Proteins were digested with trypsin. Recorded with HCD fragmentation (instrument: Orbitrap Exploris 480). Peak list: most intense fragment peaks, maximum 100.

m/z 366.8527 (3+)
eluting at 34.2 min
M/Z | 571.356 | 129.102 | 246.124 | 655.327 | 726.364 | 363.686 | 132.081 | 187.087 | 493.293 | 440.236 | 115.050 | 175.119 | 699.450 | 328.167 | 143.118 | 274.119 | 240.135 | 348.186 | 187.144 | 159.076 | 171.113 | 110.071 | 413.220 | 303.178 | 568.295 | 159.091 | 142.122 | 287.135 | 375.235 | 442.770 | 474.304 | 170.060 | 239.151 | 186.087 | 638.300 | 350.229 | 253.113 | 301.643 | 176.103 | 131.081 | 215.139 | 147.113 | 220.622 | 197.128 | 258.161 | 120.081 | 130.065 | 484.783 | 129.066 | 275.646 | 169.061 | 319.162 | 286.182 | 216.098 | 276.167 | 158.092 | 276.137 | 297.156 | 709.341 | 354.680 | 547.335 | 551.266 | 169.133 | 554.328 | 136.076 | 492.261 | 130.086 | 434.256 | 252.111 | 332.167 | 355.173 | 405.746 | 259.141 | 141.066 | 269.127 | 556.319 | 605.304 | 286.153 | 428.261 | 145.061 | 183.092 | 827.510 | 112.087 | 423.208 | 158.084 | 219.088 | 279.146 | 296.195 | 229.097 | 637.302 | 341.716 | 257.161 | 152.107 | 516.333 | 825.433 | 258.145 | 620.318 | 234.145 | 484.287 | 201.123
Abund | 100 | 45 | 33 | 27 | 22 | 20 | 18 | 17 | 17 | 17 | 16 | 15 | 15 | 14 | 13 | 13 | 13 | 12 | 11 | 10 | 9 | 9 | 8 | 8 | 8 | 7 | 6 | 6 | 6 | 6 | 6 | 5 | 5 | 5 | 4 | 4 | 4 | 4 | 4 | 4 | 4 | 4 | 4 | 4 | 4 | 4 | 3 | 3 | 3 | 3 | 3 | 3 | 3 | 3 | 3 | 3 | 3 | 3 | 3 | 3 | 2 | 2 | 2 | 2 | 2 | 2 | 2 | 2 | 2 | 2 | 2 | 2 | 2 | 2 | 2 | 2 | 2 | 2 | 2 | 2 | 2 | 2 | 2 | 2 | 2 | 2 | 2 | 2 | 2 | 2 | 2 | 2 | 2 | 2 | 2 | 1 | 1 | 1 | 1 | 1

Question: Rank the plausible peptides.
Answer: SWVASQHQR (prob. 0.99)

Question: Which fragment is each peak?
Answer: 110.071 imm. H, 112.087 imm. R-NH3, 158.092 y1-NH3, 159.091 imm. W, 175.119 y1, 220.622 y3^2, 240.135 int VAS-H2O, 246.124 a2, 258.145 int VAS, 269.127 int ASQ-H2O, 274.119 b2, 276.137 y4-NH3^2, 286.153 y2-NH3, 287.135 int ASQ, 303.178 y2, 319.162 y5-H2O^2, 328.167 y5^2, 354.680 y6-H2O^2, 355.173 b3-H2O, 363.686 y6^2, 413.220 y7^2, 423.208 y3-NH3, 440.236 y3, 551.266 y4-NH3, 568.295 y4, 638.300 y5-NH3, 655.327 y5, 709.341 y6-NH3, 726.364 y6, 825.433 y7
Likely co-fragmented peptide: ITGQKPVVTR (3+, m/z 366.89): 215.139 b2, 276.167 y2, 375.235 y3, 474.304 y4, 571.356 y5, 699.450 y6, 827.510 y7